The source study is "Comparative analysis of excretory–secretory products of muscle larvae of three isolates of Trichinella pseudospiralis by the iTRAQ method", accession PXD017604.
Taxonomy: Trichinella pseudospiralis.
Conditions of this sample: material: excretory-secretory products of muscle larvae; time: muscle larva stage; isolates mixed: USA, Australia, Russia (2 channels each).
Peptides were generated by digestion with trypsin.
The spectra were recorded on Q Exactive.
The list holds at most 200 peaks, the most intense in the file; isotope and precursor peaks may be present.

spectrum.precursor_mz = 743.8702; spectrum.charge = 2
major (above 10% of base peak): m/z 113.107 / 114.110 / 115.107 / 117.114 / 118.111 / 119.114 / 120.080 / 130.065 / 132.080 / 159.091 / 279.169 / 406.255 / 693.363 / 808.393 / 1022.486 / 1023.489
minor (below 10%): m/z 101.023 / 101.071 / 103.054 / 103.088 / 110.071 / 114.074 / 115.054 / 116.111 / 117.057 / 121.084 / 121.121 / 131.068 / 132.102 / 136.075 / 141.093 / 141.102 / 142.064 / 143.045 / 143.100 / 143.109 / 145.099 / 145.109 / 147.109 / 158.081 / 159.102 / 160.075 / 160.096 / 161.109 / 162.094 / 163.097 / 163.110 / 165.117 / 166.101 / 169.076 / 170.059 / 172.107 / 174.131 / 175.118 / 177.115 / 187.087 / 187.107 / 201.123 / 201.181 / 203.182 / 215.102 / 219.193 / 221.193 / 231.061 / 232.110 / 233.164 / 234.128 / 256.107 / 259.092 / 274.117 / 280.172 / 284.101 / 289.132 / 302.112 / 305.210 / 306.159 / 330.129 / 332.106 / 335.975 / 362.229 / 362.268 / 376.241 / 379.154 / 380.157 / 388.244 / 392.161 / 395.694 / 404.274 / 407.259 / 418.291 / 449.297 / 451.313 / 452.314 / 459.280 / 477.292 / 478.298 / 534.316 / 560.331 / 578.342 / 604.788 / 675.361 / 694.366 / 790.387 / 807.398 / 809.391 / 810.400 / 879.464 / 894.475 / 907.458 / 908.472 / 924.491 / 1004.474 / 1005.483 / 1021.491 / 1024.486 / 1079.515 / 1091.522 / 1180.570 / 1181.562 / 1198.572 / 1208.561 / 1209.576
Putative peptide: [+304.2054]-TATDDVDWFL
Probability: 0.99
Modifications: an iTRAQ 8-plex tag on the N-terminus
Molecular formula: C61[13C]7H99N14[15N]O22
Monoisotopic mass: 1485.7294 Da
Precursor mass error: -2.4 ppm
Share of listed intensity explained: 58%
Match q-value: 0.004
Peptide ends: one end was not made by the enzyme
Annotated peaks:
132.102	y1
279.169	y2
406.255	b1
477.292	b2
578.342	b3
693.363	b4
808.393	b5
907.458	b6
1022.486	b7
1208.561	b8
459.280	b2-H2O
560.331	b3-H2O
675.361	b4-H2O
790.387	b5-H2O
1004.474	b7-H2O
449.297	a2
879.464	a6
1180.570	a8
187.107	internal-DV-CO
215.102	internal-DV
231.061	internal-DD
274.117	internal-DW-CO
302.112	internal-DW
330.129	internal-DDV
332.106	internal-TDD
159.091	imm(W)
305.210	tag ion
113.107	reporter
114.110	reporter
115.107	reporter
116.111	reporter
117.114	reporter
118.111	reporter
119.114	reporter
121.121	reporter
160.096	imm(W) M+1
280.172	y2 M+1
407.259	b1 M+1
478.298	b2 M+1
694.366	b4 M+1
809.391	b5 M+1
810.400	b5 M+2
1005.483	b7-H2O M+1
1023.489	b7 M+1
1024.486	b7 M+2